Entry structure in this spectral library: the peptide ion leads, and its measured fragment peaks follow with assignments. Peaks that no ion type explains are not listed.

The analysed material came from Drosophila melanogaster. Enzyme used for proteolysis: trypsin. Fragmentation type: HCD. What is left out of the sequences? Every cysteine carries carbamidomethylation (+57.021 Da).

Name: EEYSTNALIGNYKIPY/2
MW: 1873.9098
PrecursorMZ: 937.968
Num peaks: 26
136.076 20 imm(Y)
182.082 2 y1
183.150 3 internal IP-CO
211.145 3 internal IP
231.098 5 a2
241.084 3 b2-H2O
259.094 12 b2
279.135 100 y2
292.167 6 internal YK
299.173 3 internal NAL
335.136 3 internal GNY
374.168 3 internal STNA
392.220 3 y3
404.147 4 b3-H2O
463.233 5 internal GNYK
491.179 3 b4-H2O
519.295 3 internal NYKI
777.310 12 b7-H2O
778.298 5 b7-NH3
795.320 5 b7
854.446 4 y7
890.394 2 b8-H2O
908.403 4 b8
1021.494 3 b9
1579.770 3 b14-NH3
1596.790 7 b14
Confidence in the match: very high, 99%

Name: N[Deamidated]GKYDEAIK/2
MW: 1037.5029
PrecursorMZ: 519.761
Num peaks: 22
102.056 7 imm(E)
129.103 100 y1-H2O
130.087 28 y1-NH3
136.076 14 imm(Y)
147.113 51 y1
242.187 6 y2-H2O
260.198 14 y2
283.142 10 b3-H2O
301.152 7 b3
316.116 6 internal DEA
331.236 6 y3
433.735 5 y7 2+
460.278 7 y4
462.247 7 y8 2+
464.216 5 b4
479.180 7 internal YDEA
575.305 10 y5
579.244 7 b5
738.375 32 y6
761.316 6 b7-H2O
779.324 14 b7
892.409 6 b8
Confidence in the match: very high, 99%